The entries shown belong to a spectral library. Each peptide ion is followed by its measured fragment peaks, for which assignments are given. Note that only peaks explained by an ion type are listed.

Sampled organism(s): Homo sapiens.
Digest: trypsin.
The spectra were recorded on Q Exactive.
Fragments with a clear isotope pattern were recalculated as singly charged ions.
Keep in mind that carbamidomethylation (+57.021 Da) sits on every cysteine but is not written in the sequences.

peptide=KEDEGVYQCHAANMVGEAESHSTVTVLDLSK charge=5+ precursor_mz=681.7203
234.144 76 y_2
347.228 79 y_3
462.257 55 y_4
575.338 91 y_5
658.304 46 b_6
674.409 29 y_6
743.301 31 b_13-NH3 2+
775.454 67 y_7
803.349 32 b_7-H2O
975.571 40 y_9
1199.662 27 y_11
1246.513 33 b_10
1286.695 60 y_12
1317.544 109 b_11
1388.593 148 b_12
1474.635 60 a_13
1502.631 999 b_13
1616.639 23 b_14-NH3
1633.673 523 b_14
1654.828 75 y_16-H2O
1672.836 688 y_16
ID confidence: confident, 99%

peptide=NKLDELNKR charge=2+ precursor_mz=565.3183
84.045 87 immonium E-H2O
84.081 971 immonium K-NH3
86.097 134 immonium L/I
87.056 82 a_1
102.055 186 immonium E
175.119 411 y_1
225.133 80 b_2-H2O
226.118 575 b_2-NH3
243.145 400 b_2
321.190 81 y_5-H2O 2+
338.217 131 b_3-H2O
339.201 111 b_3-NH3
356.229 268 b_3
530.342 118 y_4
659.384 365 y_5
774.410 854 y_6
887.493 999 y_7
1015.587 352 y_8
1129.635 652 parent
ID confidence: confident, 99%